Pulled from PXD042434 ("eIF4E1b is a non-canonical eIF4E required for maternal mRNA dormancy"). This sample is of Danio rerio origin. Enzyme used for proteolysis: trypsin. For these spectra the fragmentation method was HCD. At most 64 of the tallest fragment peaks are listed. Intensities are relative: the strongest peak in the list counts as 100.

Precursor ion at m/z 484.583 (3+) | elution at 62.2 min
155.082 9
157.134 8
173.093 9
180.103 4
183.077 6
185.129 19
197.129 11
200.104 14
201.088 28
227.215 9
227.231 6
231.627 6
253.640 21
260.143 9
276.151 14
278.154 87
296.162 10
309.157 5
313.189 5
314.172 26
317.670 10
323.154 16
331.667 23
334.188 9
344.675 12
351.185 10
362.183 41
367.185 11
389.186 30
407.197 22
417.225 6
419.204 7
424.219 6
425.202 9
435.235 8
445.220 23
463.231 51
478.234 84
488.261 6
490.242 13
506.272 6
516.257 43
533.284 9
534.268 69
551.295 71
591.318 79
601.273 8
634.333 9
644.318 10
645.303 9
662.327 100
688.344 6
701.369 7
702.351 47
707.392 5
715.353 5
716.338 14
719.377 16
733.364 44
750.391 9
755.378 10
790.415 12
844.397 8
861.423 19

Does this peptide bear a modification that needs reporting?
Yes, this peptide has cyclisation to pyroglutamate on the N-terminus.

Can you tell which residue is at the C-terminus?
K (lysine).

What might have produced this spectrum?
[Gln->pyro-Glu]-QLHTAQAQLAEMK
How sure: 99%

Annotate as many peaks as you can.
155.082 internal-TA-H2O, 157.134 internal-LA-CO, 173.093 internal-TA, 183.077 internal-AE-H2O, 185.129 internal-LA, 197.129 a_2, 200.104 internal-AQ, 201.088 internal-AE, 260.143 y_2-H2O, 278.154 y_2, 296.162 y_5^2, 313.189 internal-AQL, 314.172 internal-LAE, 323.154 b_6-NH3^2, 331.667 b_6^2, 334.188 a_3, 351.185 y_6-H2O^2, 362.183 b_3, 367.185 b_7^2, 389.186 y_3-H2O, 407.197 y_3, 435.235 a_4, 445.220 b_4-H2O, 463.231 b_4, 478.234 y_4, 506.272 a_5, 516.257 b_5-H2O, 534.268 b_5, 591.318 y_5, 634.333 a_6, 644.318 b_6-H2O, 645.303 b_6-NH3, 662.327 b_6, 701.369 y_6-H2O, 702.351 y_6-NH3, 715.353 b_7-H2O, 716.338 b_7-NH3, 719.377 y_6, 733.364 b_7, 790.415 y_7, 844.397 b_8-NH3, 861.423 b_8

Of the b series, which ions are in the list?
b3, b4, b5, b6, b7 and b8.

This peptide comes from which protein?
Myosin-9a isoform X1 (myh9a, A0A8M2BD16), residues 1362 to 1374.

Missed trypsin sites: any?
No missed sites.

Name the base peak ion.
The peak at m/z 662.327 comes from b_6, that is, the first 6 residues (QLHTAQ), charge 1+.